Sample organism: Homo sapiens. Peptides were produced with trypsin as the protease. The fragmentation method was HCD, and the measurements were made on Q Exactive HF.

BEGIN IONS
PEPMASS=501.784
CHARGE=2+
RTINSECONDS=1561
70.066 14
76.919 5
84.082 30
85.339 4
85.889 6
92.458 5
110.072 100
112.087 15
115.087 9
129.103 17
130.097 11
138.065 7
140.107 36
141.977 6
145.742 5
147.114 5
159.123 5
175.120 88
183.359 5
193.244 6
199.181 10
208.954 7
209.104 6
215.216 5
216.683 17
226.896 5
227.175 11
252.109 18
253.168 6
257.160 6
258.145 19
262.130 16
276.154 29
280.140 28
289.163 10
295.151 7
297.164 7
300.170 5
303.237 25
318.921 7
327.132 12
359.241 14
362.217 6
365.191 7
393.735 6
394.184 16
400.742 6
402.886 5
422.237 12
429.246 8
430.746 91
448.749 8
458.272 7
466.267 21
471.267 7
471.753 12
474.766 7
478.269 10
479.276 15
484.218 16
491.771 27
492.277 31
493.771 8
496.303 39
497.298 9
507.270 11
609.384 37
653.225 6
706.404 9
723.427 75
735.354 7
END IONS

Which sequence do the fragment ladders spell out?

Precursor (2+) at m/z 501.784: neutral mass 1001.553 Da.

y-ion series, C-terminus onward, starting at 19.018 (water plus a proton):
y1 175.120: +156.102 = R
y? 359.241: +184.121 = perhaps A + L/I (order unknown)
y? 496.303: +137.062 = H
y? 609.384: +113.081 = L/I
y? 723.427: +114.043 = N
Final y -> MH+: 279.13 = a gap, left open

b series, read from the N-terminus, starting from a proton (1.007):
b? 280.140: +279.133 = a gap, left open
b? 394.184: +114.044 = N
b? 507.270: +113.086 = L/I
Spacing between the final b ion and MH+ minus water: 477.28 = a gap, left open

Reading, N- to C-terminus: [279.133]NLH[184.121]R (unresolved stretches are given as masses). L stands for leucine or isoleucine, which have the same mass.

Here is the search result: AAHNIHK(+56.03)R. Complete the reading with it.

279.133: AAH, 279.133 by calculation
184.121: K(+56.03), 184.121 by calculation
Calculated mass 1001.552 Da; observed 1001.553 Da.

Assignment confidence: 0.90
Annotation: immonium H at 110.072, immonium R-NH3 at 112.087, a2 at 115.087, y1 at 175.120, internal AH at 209.104, internal HN at 252.109, b3-H2O at 262.130, b3 at 280.140, y2 at 359.241, y5++ at 362.217, b4 at 394.184, y6-NH3++ at 422.237, y6++ at 430.746, y7++ at 466.267, y3-NH3 at 479.276, y3 at 496.303, b5 at 507.270, y4 at 609.384, y5-NH3 at 706.404, y5 at 723.427